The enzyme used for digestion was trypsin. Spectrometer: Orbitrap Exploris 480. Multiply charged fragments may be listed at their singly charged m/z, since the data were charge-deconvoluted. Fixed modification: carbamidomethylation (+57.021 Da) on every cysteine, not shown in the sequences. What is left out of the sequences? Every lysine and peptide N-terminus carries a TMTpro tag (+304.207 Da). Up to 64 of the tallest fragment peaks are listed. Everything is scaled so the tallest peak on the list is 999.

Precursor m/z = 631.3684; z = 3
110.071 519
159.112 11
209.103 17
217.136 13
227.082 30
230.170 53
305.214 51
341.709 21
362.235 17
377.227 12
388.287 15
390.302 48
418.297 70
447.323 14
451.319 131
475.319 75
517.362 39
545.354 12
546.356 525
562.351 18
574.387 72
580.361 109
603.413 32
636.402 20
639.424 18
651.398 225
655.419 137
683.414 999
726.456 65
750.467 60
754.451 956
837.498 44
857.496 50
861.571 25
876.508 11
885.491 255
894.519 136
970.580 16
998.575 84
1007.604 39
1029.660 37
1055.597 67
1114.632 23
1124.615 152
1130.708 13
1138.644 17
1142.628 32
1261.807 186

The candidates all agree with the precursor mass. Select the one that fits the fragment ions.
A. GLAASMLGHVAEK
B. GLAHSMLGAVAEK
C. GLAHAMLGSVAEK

C.

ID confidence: 99%
Fragment ions: 110.07 = imm H | 209.10 = int AH | 305.21 = intact tag | 362.24 = b(1) | 447.32 = a(2) | 451.32 = y(1) | 475.32 = b(2) | 546.36 = b(3) | 562.35 = y(2)-H2O | 580.36 = y(2) | 651.40 = y(3) | 655.42 = a(4) | 683.41 = b(4) | 726.46 = a(5) | 750.47 = y(4) | 754.45 = b(5) | 837.50 = y(5) | 857.50 = a(6) | 876.51 = y(6)-H2O | 885.49 = b(6) | 894.52 = y(6) | 970.58 = a(7) | 998.58 = b(7) | 1007.60 = y(7) | 1055.60 = b(8) | 1114.63 = a(9) | 1124.62 = b(9)-H2O | 1138.64 = y(8) | 1142.63 = b(9)